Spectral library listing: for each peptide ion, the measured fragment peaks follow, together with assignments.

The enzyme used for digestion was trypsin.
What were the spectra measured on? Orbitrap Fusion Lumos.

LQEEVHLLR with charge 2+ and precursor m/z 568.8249
BEGIN PEAKS
1. 101.070 2 = imm Q
2. 110.071 3 = imm H
3. 129.102 2
4. 130.324 1
5. 131.118 19
6. 136.075 2
7. 147.112 2
8. 170.091 1
9. 175.119 12 = y1
10. 178.049 1
11. 178.190 2
12. 195.075 1
13. 197.127 2
14. 208.096 3
15. 211.754 1
16. 225.122 8 = b2-NH3
17. 241.081 3
18. 242.149 20 = b2
19. 251.151 2 = internal-HL
20. 258.107 3 = internal-QE
21. 263.139 7
22. 269.675 3 = y4^2
23. 288.201 7 = y2
24. 319.211 2 = y5^2
25. 357.177 1
26. 371.192 3 = b3
27. 381.224 2
28. 387.150 3 = internal-QEE
29. 401.285 8 = y3
30. 429.955 1
31. 494.763 4
32. 503.276 15 = y8-H2O^2
33. 512.282 3 = y8^2
34. 521.323 2 = y4-NH3
35. 538.345 25 = y4
36. 606.248 3
37. 608.304 2
38. 637.414 20 = y5
39. 739.313 2
40. 766.454 23 = y6
41. 836.372 2
42. 860.465 2
43. 877.487 13 = y7-H2O
44. 895.498 100 = y7
45. 1006.523 12
46. 1006.534 38 = y8-NH3
47. 1023.561 9 = y8
48. 1083.590 3
49. 1101.600 19
50. 1136.645 21 = precursor
END PEAKS
P(correct): 99%

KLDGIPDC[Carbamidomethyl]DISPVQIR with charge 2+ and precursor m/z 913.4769
BEGIN PEAKS
1. 101.107 2 = a1
2. 129.102 10
3. 169.169 2
4. 175.119 6 = y1
5. 178.214 1
6. 197.091 1
7. 197.165 6
8. 199.107 1
9. 214.191 3 = a2
10. 224.177 1 = b2-H2O
11. 225.161 1 = b2-NH3
12. 242.184 1 = b2
13. 286.140 5 = internal-LDG
14. 310.247 2
15. 325.187 2 = internal-PVQ
16. 339.203 2 = b3-H2O
17. 357.213 4 = b3
18. 371.230 3
19. 396.222 2 = b4-H2O
20. 397.211 1 = b4-NH3
21. 399.221 2 = internal-LDGI
22. 414.234 3 = b4
23. 416.258 1 = y3
24. 425.274 2
25. 481.312 3
26. 482.299 2
27. 488.143 3 = internal-PDC[Carbamidomethyl]D
28. 499.323 25 = a5
29. 509.305 2 = b5-H2O
30. 527.317 14 = b5
31. 595.358 2 = y5-NH3
32. 601.229 2 = internal-PDC[Carbamidomethyl]DI
33. 612.381 6 = y5
34. 650.322 3 = y11^2
35. 650.816 1
36. 682.399 1
37. 688.262 3 = internal-PDC[Carbamidomethyl]DIS
38. 699.412 8 = y6
39. 812.497 15 = y7
40. 884.396 1
41. 927.522 2 = y8
42. 1012.456 1
43. 1087.555 20 = y9
44. 1202.584 4 = y10
45. 1282.602 2 = y11-NH3
46. 1299.632 100 = y11
47. 1469.746 6 = y13
48. 1470.720 2
49. 1584.755 3 = y14
END PEAKS
P(correct): 99%

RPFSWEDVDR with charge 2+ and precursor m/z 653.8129
BEGIN PEAKS
1. 110.071 5
2. 112.087 1 = imm R-NH3
3. 129.102 1
4. 147.113 2
5. 157.108 4 = y1-H2O
6. 158.092 1 = y1-NH3
7. 175.119 13 = y1
8. 223.155 6
9. 251.150 7
10. 260.197 1
11. 273.118 3 = y2-NH3
12. 332.207 2
13. 340.162 1
14. 389.213 11 = y3
15. 504.241 2 = y4
16. 594.287 3
17. 644.805 7 = precursor-H2O^2
18. 712.433 2
19. 803.386 2 = b6
20. 819.387 3
21. 841.480 1
22. 846.420 1
23. 900.400 1 = b7-H2O
24. 901.384 3 = b7-NH3
25. 906.394 2 = y7
26. 918.407 15 = b7
27. 933.435 3
28. 956.500 1
29. 1017.478 2 = b8
30. 1046.519 2
31. 1053.457 2 = y8
32. 1055.570 5
33. 1057.568 2
34. 1115.481 2 = b9-NH3
35. 1132.500 9 = b9
36. 1150.511 10 = y9
37. 1168.657 2
38. 1247.555 1
39. 1247.565 5
40. 1271.585 1
41. 1289.590 22
42. 1306.612 100 = precursor
END PEAKS
P(correct): 99%

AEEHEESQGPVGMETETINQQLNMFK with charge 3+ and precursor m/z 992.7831
BEGIN PEAKS
1. 104.053 7 = imm M
2. 110.071 8 = imm H
3. 113.071 9
4. 129.102 10 = y1-H2O
5. 130.086 8 = y1-NH3
6. 147.113 17 = y1
7. 155.081 8 = internal-GP
8. 161.074 12 = internal-GM-CO
9. 169.133 20
10. 187.143 8
11. 189.069 12 = internal-GM
12. 213.087 14 = internal-ET-H2O
13. 226.155 6
14. 228.134 8 = internal-IN
15. 231.097 12 = internal-ET
16. 243.108 10 = internal-NQ
17. 254.149 11 = internal-GPV
18. 267.108 15 = internal-EH
19. 294.181 34 = y2
20. 314.134 10
21. 354.141 8
22. 356.192 9 = internal-INQ
23. 371.167 13 = internal-NQQ
24. 396.154 10
25. 422.202 8
26. 425.221 17 = y3
27. 439.190 11 = a4
28. 467.189 15 = b4
29. 484.255 7
30. 522.237 8 = y4-NH3
31. 539.268 41 = y4
32. 568.242 8
33. 596.231 38 = b5
34. 598.276 8
35. 652.349 30 = y5
36. 725.271 44 = b6
37. 729.337 8
38. 744.326 6
39. 763.383 11 = y6-NH3
40. 780.410 11 = y6
41. 794.295 15 = b7-H2O
42. 812.300 21 = b7
43. 829.332 11
44. 891.440 12 = y7-NH3
45. 908.465 8 = y7
46. 912.371 6 = b17-H2O^2
47. 922.353 31 = b8-H2O
48. 940.362 34 = b8
49. 979.371 10 = b9-H2O
50. 980.366 14 = b9-NH3
51. 997.383 100 = b9
52. 1005.474 15 = y8-NH3
53. 1022.505 53 = y8
54. 1024.522 7
55. 1094.431 9 = b10
56. 1094.452 7
57. 1135.591 20 = y9
58. 1165.510 22 = a11
59. 1193.502 39 = b11
60. 1236.643 23 = y10
61. 1250.525 33 = b12
62. 1365.679 13 = y11
63. 1381.559 11 = b13
64. 1466.718 11 = y12
END PEAKS
P(correct): 99%